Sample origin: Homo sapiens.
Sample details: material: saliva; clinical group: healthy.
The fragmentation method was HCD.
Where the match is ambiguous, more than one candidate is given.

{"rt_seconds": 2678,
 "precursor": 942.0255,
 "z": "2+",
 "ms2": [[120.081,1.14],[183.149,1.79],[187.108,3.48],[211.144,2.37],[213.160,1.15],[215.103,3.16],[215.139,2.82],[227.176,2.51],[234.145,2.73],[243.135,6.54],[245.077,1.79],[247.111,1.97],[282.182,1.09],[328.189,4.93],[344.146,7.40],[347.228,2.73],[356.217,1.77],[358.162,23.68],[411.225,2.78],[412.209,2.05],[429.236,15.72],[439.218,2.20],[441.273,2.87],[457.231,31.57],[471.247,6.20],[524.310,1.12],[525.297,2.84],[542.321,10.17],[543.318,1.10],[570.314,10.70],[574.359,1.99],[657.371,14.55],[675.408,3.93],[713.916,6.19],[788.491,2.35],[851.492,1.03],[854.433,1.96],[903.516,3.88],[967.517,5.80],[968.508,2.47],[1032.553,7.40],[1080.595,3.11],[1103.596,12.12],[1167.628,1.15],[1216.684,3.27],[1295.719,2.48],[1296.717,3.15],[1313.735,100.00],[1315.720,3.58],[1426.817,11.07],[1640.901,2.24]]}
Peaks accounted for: y2 +SK = 234.15 | y3 +L = 347.23 | y5 +NI = 574.36 | y6 +T = 675.41 | y7 +I = 788.49 | y8 +D = 903.52 | y9 +E = 1032.55 | y10 +A = 1103.60 | y11 +L = 1216.68 | y12 +P = 1313.74 | y12++ = 657.37 | y13 +L = 1426.82 | y13++ = 713.92 | y15 +DV = 1640.90 | b2 +LE = 243.14 | b3 +D = 358.16 | b4 +V = 457.23 | b5 +L = 570.31 | b8 +PLA = 851.49 | y12-H2O = 1295.72 | y12-NH3 = 1296.72 | b4-H2O = 439.22 | a2 = 215.14 | a4 = 429.24 | a5 = 542.32 | int LP-CO = 183.15 | int DV-CO = 187.11 | int LP = 211.14 | int VL = 213.16 | int DV = 215.10 | int IL = 227.18 | int ED = 245.08 | int PLA = 282.18 | int DVL = 328.19 | int EDV = 344.15 | int PLAE = 411.23
Leading candidate: LEDVLPLAEDITNILSK
How sure: 0.99
Formula: C84H143N19O29 | Calculated mass: 1882.0299 Da | Explained intensity: 89% | Backbone bonds with an ion: 13 of 16 | Protein: Vitamin D-binding protein (GC, P02774) | Position in protein: 248-264 | Protein's organism: Homo sapiens | Measured neutral mass: 1882.036 Da | Residues the ladder does not order: L1-E2, N13-I14, S16-K17